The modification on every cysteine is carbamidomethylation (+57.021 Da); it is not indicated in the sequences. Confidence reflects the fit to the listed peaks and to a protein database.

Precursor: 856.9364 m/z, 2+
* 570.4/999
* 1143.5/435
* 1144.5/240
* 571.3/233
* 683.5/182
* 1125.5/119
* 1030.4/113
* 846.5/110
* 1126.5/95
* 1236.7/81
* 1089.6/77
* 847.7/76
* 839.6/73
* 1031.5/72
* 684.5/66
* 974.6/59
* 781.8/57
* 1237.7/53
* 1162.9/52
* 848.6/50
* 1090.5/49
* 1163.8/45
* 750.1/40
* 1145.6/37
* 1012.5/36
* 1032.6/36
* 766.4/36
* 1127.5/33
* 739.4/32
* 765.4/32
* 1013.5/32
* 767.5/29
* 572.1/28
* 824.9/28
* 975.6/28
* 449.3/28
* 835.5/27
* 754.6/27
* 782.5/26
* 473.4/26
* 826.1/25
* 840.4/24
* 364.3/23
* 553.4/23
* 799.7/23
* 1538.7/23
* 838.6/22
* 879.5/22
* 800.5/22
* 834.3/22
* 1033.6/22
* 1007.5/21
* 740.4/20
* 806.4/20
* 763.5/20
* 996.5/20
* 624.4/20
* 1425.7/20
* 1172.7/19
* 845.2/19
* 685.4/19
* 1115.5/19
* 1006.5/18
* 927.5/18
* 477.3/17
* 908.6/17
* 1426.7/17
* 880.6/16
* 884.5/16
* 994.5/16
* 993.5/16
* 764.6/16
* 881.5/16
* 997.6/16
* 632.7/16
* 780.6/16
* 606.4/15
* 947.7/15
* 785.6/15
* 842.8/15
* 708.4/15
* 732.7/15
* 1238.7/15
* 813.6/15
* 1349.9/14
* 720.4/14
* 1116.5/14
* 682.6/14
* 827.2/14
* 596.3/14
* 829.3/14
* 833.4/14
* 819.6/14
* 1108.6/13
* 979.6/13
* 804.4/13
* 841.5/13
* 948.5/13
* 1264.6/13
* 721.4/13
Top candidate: FTDIFDQYLPGQIR - firm
Modified residues: none; Calculated monoisotopic mass: 1711.8570 Da; Error: +0.7 ppm; Intensity explained: 63%; Observed mass: 1711.858 Da; Residues the ladder does not order: F1-D3, G11-I13
Peak labels:
ion	m/z
y5	570.4
b9	1143.5
b9 M+1	1144.5
y5 M+1	571.3
y6	683.5
b9-H2O	1125.5
b8	1030.4
y7	846.5
y10	1236.7
y9	1089.6
b8 M+1	1031.5
y6 M+1	684.5
y8	974.6
y10 M+1	1237.7
y9 M+1	1090.5
b8-H2O	1012.5
b6	739.4
y8 M+1	975.6
a4	449.3
y4	473.4
b3	364.3
y5-NH3	553.4
b13	1538.7

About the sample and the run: The material is from Magallana gigas. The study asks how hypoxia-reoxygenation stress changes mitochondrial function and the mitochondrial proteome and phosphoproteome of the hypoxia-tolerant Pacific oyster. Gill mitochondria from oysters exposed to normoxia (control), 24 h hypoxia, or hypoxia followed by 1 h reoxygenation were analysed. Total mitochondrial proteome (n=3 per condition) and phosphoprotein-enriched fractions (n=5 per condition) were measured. Experimental condition: material: gill mitochondria; extract: phosphoprotein-enriched mitochondrial proteins. The digesting enzyme was trypsin. Fragments were measured at unit resolution, so match them within 0.5 m/z.